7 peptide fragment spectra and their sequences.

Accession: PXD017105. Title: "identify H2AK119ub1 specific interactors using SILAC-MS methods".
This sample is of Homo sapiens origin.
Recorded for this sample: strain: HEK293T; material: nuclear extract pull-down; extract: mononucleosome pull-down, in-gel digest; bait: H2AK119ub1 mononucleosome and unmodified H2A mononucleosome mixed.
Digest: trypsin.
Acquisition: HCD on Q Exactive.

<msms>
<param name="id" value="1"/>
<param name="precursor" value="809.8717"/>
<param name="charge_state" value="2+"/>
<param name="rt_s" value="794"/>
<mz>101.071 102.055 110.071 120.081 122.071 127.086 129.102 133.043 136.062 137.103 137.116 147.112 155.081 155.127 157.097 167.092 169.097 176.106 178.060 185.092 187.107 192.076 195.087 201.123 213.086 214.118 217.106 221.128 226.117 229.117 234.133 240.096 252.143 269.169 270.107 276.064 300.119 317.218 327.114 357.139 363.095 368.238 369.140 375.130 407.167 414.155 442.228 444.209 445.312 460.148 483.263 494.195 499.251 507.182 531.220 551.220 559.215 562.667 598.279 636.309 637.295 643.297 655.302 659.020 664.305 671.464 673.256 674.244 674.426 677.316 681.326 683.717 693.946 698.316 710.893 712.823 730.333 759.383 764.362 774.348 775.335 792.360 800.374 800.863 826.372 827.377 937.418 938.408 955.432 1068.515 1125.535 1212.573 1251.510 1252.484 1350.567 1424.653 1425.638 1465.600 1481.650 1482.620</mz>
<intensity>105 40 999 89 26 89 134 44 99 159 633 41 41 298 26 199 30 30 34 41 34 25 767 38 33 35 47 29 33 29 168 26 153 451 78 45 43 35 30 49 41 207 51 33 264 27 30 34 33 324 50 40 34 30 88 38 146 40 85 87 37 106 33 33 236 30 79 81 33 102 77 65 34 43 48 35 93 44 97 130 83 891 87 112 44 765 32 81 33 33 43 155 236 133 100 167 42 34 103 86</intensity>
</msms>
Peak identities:
- y1+, 155.127
- y2+, 269.169
- y3+, 368.238
- y4+, 483.263
- y5+, 643.297
- y6+, 730.333
- y7+, 827.377
- y8+, 955.432
- y9+, 1068.515
- y10+, 1125.535
- y11+, 1212.573
- y13+, 1424.653
- y13++, 712.823
- b2+, 195.087
- b4+, 407.167
- b5+, 494.195
- b6+, 551.220
- b7+, 664.305
- b8+, 792.360
- b12+, 1251.510
- b13+, 1350.567
- y1-H2O+, 137.116
- y2-NH3+, 252.143
- y8-H2O+, 937.418
- y8-NH3+, 938.408
- y11-NH3++, 598.279
- y12-H2O++, 655.302
- b8-H2O+, 774.348
- b8-NH3+, 775.335
- a2+, 167.092
- a7+, 636.309
- a8+, 764.362
- precursor-H2O++, 800.863
- internal-GP-CO, 127.086
- internal-GP, 155.081
- internal-PS-CO, 157.097
- internal-PS, 185.092
- internal-PD, 213.086
- internal-VN, 214.118
- internal-QP, 226.117
- internal-GPD, 270.107
- internal-C[+57.0215]D, 276.064
- internal-PDS, 300.119
- internal-GPDS, 357.139
- internal-SC[+57.0215]D, 363.095
- internal-C[+57.0215]DV, 375.130
- internal-PSC[+57.0215]D, 460.148
- internal-PSC[+57.0215]DV, 559.215
- internal-PSC[+57.0215]DVN, 673.256
- immonium Q, 101.071
- immonium H, 110.071
- immonium C(cam), 133.043
Best hit: HGPDSGLQPSC[+57.0215]DVNK[+8.0142]
Chance of being right: 99%
PTMs: carbamidomethylation on C11 and a heavy SILAC label on K15
Protein: Bifunctional 3'-5' exonuclease/ATP-dependent helicase WRN (WRN, Q14191)

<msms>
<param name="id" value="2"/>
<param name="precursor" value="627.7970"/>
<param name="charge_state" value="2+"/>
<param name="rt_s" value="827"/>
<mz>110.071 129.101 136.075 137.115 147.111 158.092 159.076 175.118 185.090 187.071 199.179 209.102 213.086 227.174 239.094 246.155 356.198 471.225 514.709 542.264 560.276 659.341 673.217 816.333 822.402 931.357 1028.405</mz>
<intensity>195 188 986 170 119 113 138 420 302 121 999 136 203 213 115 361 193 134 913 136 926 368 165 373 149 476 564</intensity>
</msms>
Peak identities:
- y3+, 356.198
- y4+, 471.225
- y5+, 542.264
- y7+, 816.333
- y8+, 931.357
- y9+, 1028.405
- y9++, 514.709
- b2+, 227.174
- y1-H2O+, 137.115
- a2+, 199.179
- internal-AD-CO, 159.076
- internal-PD-CO, 185.090
- internal-AD, 187.071
- internal-PD, 213.086
- internal-PDC[+57.0215]NAD, 673.217
Best hit: IIPDC[+57.0215]NADNSK[+8.0142]
Chance of being right: 99%
PTMs: carbamidomethylation on C5 and a heavy SILAC label on K11
Protein: Upstream stimulatory factor 2 (USF2, Q15853)

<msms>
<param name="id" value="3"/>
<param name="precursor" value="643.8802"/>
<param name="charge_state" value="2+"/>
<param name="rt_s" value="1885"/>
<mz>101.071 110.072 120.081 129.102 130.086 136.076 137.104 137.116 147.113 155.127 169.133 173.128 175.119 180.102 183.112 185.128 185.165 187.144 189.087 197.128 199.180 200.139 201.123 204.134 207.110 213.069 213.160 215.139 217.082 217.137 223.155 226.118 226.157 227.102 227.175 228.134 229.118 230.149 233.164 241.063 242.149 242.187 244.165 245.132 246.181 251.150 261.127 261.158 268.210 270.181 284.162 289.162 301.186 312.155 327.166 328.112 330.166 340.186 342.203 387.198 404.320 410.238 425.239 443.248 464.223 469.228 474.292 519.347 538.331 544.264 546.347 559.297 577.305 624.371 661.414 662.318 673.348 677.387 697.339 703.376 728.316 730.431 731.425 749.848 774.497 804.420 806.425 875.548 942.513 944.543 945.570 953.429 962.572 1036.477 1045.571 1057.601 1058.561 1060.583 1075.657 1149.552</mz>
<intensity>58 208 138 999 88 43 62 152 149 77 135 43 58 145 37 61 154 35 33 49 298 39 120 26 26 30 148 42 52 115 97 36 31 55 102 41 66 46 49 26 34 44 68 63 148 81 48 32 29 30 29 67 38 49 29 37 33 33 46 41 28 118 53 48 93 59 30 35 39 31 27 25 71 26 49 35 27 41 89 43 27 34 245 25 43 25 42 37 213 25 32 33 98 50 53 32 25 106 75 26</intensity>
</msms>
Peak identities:
- y1+, 155.127
- y2+, 268.210
- y3+, 404.320
- y4+, 519.347
- y6+, 731.425
- y9+, 1060.583
- b2+, 227.175
- b3+, 342.203
- b4+, 443.248
- y1-H2O+, 137.116
- b4-H2O+, 425.239
- a2+, 199.180
Best hit: LIDTIPDDK[+8.0142]LK[+8.0142]
Chance of being right: 95%
PTMs: a heavy SILAC label on K9 and a heavy SILAC label on K11
Protein: RecQ-like DNA helicase BLM (BLM, P54132)

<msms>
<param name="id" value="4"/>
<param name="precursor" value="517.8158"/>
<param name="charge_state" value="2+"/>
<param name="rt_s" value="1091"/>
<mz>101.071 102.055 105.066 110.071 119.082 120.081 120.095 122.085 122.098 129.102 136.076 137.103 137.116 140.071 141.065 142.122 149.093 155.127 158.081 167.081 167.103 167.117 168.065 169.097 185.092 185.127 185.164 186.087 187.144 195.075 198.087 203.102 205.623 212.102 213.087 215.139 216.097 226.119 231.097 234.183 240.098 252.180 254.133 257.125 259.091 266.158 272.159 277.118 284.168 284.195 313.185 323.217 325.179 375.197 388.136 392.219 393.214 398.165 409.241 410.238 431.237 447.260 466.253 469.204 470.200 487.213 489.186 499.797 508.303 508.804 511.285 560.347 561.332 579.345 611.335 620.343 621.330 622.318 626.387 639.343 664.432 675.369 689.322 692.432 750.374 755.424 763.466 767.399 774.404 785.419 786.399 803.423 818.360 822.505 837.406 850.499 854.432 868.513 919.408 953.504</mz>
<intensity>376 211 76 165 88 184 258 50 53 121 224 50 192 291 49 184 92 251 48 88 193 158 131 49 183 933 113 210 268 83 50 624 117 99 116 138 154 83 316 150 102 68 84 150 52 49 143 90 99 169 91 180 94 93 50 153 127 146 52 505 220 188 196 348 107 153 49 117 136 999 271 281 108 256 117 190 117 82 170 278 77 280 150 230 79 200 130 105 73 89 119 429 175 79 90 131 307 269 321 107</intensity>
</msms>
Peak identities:
- y1+, 185.127
- y2+, 272.159
- y6+, 626.387
- y7+, 755.424
- y8+, 868.513
- b3+, 409.241
- b5+, 579.345
- b6+, 692.432
- b7+, 763.466
- b8+, 850.499
- y1-H2O+, 167.117
- b3-NH3+, 392.219
- b5-H2O+, 561.332
- a6+, 664.432
- a8+, 822.505
- precursor-H2O++, 508.804
- internal-AVL, 284.195
- immonium E, 102.055
Best hit: R[+10.0083]LEAVLASR[+10.0083]
Chance of being right: 99%
PTMs: a heavy SILAC label on R1 and a heavy SILAC label on R9
Protein: Nucleolar complex protein 4 homolog (NOC4L, Q9BVI4)

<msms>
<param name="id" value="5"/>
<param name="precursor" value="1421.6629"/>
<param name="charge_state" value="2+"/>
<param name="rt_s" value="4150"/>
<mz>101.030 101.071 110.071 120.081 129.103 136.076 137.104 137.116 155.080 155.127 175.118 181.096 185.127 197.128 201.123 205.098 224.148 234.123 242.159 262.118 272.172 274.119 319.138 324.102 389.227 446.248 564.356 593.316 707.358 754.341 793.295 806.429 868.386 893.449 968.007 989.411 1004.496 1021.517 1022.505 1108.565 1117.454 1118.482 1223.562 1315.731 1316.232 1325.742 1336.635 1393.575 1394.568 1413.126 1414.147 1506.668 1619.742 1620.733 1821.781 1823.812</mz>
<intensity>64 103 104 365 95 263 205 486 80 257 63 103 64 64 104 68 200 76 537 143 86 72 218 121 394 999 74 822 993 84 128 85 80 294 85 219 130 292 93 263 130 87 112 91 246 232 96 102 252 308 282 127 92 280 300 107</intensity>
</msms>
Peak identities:
- y1+, 155.127
- y2+, 242.159
- y3+, 389.227
- y4+, 446.248
- y5+, 593.316
- y6+, 707.358
- y7+, 806.429
- y8+, 893.449
- y9+, 1021.517
- y11+, 1223.562
- y19++, 1108.565
- b2+, 324.102
- b6+, 793.295
- b8+, 989.411
- b11+, 1393.575
- b12+, 1506.668
- b13+, 1619.742
- b15+, 1821.781
- y1-H2O+, 137.116
- y2-H2O+, 224.148
- y9-NH3+, 1004.496
- y17-H2O++, 968.007
- internal-PV, 197.128
- internal-LS, 201.123
- internal-FG, 205.098
- internal-NF-CO, 234.123
- internal-NF, 262.118
- internal-NFG, 319.138
- immonium Q, 101.071
- immonium F, 120.081
- immonium Y, 136.076
Best hit: YC[+57.0215]MGDR[+10.0083]PVQFEILSDQSVNFGFSK[+8.0142]
Chance of being right: 99%
PTMs: carbamidomethylation on C2, a heavy SILAC label on R6 and a heavy SILAC label on K24
Protein: Double-strand break repair protein MRE11 (MRE11, P49959)

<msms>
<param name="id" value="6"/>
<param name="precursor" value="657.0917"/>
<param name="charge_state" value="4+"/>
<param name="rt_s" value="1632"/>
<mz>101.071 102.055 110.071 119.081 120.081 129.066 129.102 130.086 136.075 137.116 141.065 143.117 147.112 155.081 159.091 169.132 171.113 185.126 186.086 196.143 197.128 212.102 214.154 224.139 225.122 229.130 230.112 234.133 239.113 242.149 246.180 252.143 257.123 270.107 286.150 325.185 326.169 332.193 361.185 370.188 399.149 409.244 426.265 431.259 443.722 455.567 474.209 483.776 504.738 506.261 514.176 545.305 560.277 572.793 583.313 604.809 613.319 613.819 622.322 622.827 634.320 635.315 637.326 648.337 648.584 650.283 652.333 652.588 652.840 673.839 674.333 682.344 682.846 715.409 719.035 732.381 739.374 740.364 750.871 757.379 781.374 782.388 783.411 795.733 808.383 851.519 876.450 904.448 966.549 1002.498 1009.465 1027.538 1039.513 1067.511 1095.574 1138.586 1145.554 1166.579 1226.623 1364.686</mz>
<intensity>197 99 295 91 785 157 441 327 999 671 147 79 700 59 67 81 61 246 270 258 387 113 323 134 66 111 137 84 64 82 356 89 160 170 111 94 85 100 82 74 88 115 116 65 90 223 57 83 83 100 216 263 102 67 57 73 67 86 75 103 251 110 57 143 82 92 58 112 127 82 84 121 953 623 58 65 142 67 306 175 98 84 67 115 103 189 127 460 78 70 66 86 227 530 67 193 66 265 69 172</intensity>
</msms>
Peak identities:
- y1+, 185.126
- y2+, 332.193
- y3+, 431.259
- y4+, 545.305
- y6+, 715.409
- y7+, 851.519
- y7++, 426.265
- y8+, 966.549
- y8++, 483.776
- y11++, 634.320
- y12+, 1364.686
- y12++, 682.846
- y12+++, 455.567
- y13++, 732.381
- y19+++, 719.035
- b2+, 242.149
- y12-H2O++, 673.839
- y12-NH3++, 674.333
- b2-H2O+, 224.139
- b2-NH3+, 225.122
- b3-H2O+, 325.185
- b3-NH3+, 326.169
- b9-H2O++, 504.738
- b10-NH3+, 1145.554
- b10-H2O++, 572.793
- b11-H2O++, 622.322
- a1+, 101.071
- a2+, 214.154
- precursor-H2O++++, 652.588
- internal-PGD, 270.107
- internal-NVF, 361.185
- internal-PGDE, 399.149
- internal-PGDED, 514.176
- internal-PGDEDK[+8.0142], 650.283
- immonium E, 102.055
- immonium H, 110.071
- immonium F, 120.081
- b11-H2O++ iso1, 622.827
- precursor-H2O++++ iso1, 652.840
Best hit: QLTQTTHTDK[+8.0142]VPGDEDK[+8.0142]GINVFR[+10.0083]
Chance of being right: 99%
PTMs: a heavy SILAC label on K10, a heavy SILAC label on K17 and a heavy SILAC label on R23
Protein: Proliferation marker protein Ki-67 (MKI67, P46013)

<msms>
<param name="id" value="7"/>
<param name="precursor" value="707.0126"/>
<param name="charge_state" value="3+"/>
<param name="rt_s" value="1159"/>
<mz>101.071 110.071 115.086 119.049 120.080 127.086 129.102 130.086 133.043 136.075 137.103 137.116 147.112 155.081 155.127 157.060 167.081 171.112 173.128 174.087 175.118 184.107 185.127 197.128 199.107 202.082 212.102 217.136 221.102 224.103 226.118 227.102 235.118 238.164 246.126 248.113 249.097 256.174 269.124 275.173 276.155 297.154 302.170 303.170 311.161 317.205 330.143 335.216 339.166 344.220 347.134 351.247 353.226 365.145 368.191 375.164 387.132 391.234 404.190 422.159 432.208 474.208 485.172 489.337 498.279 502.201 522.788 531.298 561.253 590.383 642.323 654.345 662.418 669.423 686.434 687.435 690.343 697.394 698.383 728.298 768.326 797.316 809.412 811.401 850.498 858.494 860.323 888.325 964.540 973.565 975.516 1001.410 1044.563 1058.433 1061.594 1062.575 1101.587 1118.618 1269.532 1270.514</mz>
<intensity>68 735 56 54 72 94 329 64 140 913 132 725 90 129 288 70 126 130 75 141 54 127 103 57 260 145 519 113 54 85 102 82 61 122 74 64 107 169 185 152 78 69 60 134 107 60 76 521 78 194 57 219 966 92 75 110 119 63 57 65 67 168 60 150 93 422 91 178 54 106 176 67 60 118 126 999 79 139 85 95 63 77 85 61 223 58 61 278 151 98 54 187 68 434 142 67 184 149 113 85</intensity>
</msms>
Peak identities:
- y1+, 155.127
- y2+, 256.174
- y3+, 353.226
- y4+, 489.337
- y5+, 590.383
- y6+, 687.435
- y6++, 344.220
- y7+, 850.498
- y8+, 964.540
- y9+, 1061.594
- y9++, 531.298
- y10+, 1118.618
- y14++, 809.412
- b2+, 202.082
- b3+, 365.145
- b4+, 502.201
- b6+, 728.298
- b7+, 888.325
- b8+, 1001.410
- b9+, 1058.433
- b11+, 1269.532
- y1-H2O+, 137.116
- y2-H2O+, 238.164
- y3-H2O+, 335.216
- y6-H2O+, 669.423
- y9-NH3+, 1044.563
- y9-NH3++, 522.788
- y10-NH3+, 1101.587
- b3-H2O+, 347.134
- b4-NH3+, 485.172
- a2+, 174.087
- a4+, 474.208
- internal-GP-CO, 127.086
- internal-GP, 155.081
- internal-LG, 171.112
- internal-PN-CO, 184.107
- internal-PT, 199.107
- internal-PN, 212.102
- internal-PE, 227.102
- internal-HP, 235.118
- internal-GPN, 269.124
- internal-PNY, 375.164
- internal-PEC[+57.0215], 387.132
- internal-YPTK[+8.0142], 498.279
- immonium H, 110.071
- immonium C(cam), 133.043
- immonium Y, 136.075
Best hit: NSYHPEC[+57.0215]LGPNYPTK[+8.0142]PTK[+8.0142]
Chance of being right: 99%
PTMs: carbamidomethylation on C7, a heavy SILAC label on K15 and a heavy SILAC label on K18
Protein: Histone-lysine N-methyltransferase 2A (KMT2A, Q03164)